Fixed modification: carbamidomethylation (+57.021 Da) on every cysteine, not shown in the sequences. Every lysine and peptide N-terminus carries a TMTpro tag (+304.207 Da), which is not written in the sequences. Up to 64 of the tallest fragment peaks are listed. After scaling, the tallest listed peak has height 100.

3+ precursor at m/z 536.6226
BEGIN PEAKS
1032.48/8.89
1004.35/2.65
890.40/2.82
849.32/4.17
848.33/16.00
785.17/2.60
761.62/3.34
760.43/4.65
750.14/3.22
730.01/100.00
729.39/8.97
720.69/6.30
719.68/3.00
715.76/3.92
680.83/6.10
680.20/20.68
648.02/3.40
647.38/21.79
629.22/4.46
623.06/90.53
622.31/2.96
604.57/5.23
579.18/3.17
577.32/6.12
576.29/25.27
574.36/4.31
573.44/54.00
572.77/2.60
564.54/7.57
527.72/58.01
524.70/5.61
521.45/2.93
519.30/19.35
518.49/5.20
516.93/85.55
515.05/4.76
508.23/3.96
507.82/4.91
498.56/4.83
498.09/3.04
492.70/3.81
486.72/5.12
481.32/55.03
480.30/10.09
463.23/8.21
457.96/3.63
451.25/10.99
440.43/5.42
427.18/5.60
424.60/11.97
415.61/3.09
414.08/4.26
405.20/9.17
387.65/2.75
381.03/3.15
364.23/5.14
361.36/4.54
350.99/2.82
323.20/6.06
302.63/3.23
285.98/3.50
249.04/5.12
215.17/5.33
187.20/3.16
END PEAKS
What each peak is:
- y2 +VM, 249.04
- y3 +D, 364.23
- y4 +V, 463.23
- y5 +L, 576.29
- y6 +A, 647.38
- y7 +L, 760.43
- y9 +DE, 1004.35
- b5, 848.33
- b6++ +L, 481.32
- b7 +A, 1032.48
- b7++, 516.93
- b8++ +L, 573.44
- b9++ +V, 623.06
- b10++ +D, 680.20
- b11++ +V, 730.01
- y5 M+1, 577.32
- b5 M+1, 849.32
Peptide call: DLADELALVDVM, 90%
PTMs: only the fixed ones | Theoretical neutral mass: 1606.8449 Da | Precursor mass error: +0.7 ppm | Matched intensity: 64% | Backbone bonds with an ion: 8 of 11 | Protein match: L-lactate dehydrogenase A chain (Ldha, P06151) | Protein's organism: Mus musculus | Precursor neutral mass: 1606.846 Da | Termini: one end was not made by the enzyme | Order not fixed by the main ion series: D1-A3, D4-E5

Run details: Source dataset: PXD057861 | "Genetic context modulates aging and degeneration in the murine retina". In terms of species, the sample is from Mus musculus. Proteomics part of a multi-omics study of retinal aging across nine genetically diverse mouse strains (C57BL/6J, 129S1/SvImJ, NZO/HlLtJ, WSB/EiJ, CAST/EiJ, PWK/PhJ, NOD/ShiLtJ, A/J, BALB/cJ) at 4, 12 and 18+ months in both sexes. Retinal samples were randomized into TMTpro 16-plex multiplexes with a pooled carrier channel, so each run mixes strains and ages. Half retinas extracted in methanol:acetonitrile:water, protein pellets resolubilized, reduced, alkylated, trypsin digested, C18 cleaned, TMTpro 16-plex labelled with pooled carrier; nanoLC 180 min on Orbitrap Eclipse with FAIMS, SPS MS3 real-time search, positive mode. Sample details: material: retina; mixed conditions: nine mouse strains at 4, 12 and 18 months, both sexes, plus pooled carrier channel. The protein sample was treated with trypsin for digestion. Tandem mass spectra were obtained on Orbitrap Eclipse by means of CID fragmentation. Expect fragment mass errors of up to 0.5 m/z.